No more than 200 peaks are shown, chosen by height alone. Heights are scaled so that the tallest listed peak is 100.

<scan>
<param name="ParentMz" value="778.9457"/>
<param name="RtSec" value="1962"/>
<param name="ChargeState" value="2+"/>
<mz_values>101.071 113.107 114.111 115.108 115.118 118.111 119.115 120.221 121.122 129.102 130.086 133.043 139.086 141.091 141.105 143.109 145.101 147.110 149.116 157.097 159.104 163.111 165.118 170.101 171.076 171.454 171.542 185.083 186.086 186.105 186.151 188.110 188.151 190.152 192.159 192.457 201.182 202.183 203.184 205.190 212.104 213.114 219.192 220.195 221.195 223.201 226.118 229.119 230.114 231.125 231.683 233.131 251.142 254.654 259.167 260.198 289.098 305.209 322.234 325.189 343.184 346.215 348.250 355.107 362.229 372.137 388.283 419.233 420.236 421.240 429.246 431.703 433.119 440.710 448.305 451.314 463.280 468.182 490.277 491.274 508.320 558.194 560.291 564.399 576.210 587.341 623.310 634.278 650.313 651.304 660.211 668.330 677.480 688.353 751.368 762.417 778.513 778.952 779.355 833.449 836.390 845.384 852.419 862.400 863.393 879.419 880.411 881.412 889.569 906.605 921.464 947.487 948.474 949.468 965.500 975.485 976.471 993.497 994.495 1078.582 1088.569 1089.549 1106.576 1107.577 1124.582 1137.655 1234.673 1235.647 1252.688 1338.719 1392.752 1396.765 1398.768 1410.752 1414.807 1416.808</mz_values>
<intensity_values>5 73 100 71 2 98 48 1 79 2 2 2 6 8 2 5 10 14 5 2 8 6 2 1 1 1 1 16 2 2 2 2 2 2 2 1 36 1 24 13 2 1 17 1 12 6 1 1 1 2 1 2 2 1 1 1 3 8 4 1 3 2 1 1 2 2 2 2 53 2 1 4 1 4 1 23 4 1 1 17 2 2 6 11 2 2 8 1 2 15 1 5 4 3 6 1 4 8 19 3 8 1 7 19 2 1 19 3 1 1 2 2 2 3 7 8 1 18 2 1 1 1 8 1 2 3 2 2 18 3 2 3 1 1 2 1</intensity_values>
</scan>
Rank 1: (+304.21)-DAC(+57.02)QTLLK(+304.21)
Certainty: 0.98
Mods: an iTRAQ 8-plex tag on the N-terminus, carbamidomethylation on C3 and an iTRAQ 8-plex tag on K8
Chemical formula: C53[13C]14H117N17[15N]2O20S
Precursor error: -5.4 ppm
Share of listed intensity explained: 65%
Order not shown by the fragments: Q4-T5
Peak annotations:
101.071	immonium Q
113.107	tag reporter
114.111	tag reporter
115.108	tag reporter
115.118	tag reporter
118.111	tag reporter
119.115	tag reporter
121.122	tag reporter
133.043	immonium C(cam)
305.209	intact tag
420.236	b(1)
421.240	b(1) iso1
451.314	y(1)
463.280	a(2)
491.274	b(2)
564.399	y(2)
623.310	a(3)
651.304	b(3)
677.480	y(3)
852.419	a(5)
862.400	b(5)-H2O
880.411	b(5)
881.412	b(5) iso1
889.569	y(5)-NH3
965.500	a(6)
975.485	b(6)-H2O
976.471	b(6)-NH3
993.497	b(6)
994.495	b(6) iso1
1078.582	a(7)
1088.569	b(7)-H2O
1089.549	b(7)-NH3
1106.576	b(7)
1107.577	b(7) iso1
1137.655	y(7)

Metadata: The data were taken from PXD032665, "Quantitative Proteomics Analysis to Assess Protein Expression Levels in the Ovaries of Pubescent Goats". organism=Capra hircus. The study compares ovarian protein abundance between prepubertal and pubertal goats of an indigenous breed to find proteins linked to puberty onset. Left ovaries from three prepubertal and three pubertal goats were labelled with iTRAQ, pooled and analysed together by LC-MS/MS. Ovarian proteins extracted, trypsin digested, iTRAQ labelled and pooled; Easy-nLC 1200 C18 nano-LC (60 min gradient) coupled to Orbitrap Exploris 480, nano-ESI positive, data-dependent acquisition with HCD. Conditions of this sample: strain: Anhui white goat; material: ovary; itraq mix: prepubertal and pubertal ovaries. Protease for the digest: trypsin.